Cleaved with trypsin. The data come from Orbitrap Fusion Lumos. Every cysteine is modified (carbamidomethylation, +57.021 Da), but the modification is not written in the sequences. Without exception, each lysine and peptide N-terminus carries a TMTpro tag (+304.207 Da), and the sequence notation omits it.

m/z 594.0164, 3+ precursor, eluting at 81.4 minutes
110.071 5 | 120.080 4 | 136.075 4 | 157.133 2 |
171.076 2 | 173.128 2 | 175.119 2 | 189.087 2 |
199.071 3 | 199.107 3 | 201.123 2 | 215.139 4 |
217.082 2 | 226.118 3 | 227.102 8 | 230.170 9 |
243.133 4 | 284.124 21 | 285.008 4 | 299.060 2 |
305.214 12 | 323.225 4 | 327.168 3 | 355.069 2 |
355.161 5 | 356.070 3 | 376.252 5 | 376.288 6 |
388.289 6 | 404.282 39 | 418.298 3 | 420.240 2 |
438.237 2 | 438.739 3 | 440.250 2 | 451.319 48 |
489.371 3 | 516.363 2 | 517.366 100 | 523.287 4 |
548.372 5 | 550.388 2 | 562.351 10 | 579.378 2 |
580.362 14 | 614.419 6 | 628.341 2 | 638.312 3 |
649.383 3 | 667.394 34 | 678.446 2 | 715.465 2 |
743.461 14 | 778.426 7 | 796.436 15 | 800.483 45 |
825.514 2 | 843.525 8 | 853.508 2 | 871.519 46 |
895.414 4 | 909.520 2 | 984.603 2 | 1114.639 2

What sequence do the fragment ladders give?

At charge 3+, a precursor m/z of 594.0164 gives a neutral mass of 1779.027 Da.

Beginning at water plus a proton (19.018), read the y ions from the C-terminus:
y1 451.319: +432.301 = K(+304.21)
y2 580.362: +129.043 = E
y3 667.394: +87.032 = S
y4 796.436: +129.042 = E
y5 909.520: +113.084 = L/I
Beyond the last y ion, up to the whole peptide (MH+): 870.51 = a gap of unknown composition

Beginning at a proton (1.007), read the b ions from the N-terminus:
b1 404.282: +403.275 = V with the terminal +304.21
b2 517.366: +113.084 = L/I
b3 614.419: +97.053 = P
b4 743.461: +129.042 = E
b5 800.483: +57.022 = G
b6 871.519: +71.036 = A
b7 984.603: +113.084 = L/I

The match is VIPEGALESEK (calculated mass 1779.028 Da). The ladders do not distinguish L from I.

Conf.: 99%
Fragment assignments: y1 +K 451.319, y2 +E 580.362, y3 +S 667.394, y4 +E 796.436, y5 +L 909.520, b1 +V 404.282, b2 +I 517.366, b3 +P 614.419, b4 +E 743.461, b5 +G 800.483, b6 +A 871.519, b7 +L 984.603, y2-H2O 562.351, y3-H2O 649.383, y4-H2O 778.426, b6-H2O 853.508, a1 376.288, a2 489.371, a4 715.465, a6 843.525, int ES-CO 189.087, int ES-H2O 199.071, int PE-CO 199.107, int LE-CO 215.139, int ES 217.082, int PE 227.102, int LE 243.133, int PEG 284.124, int PEGA 355.161, intact tag 305.214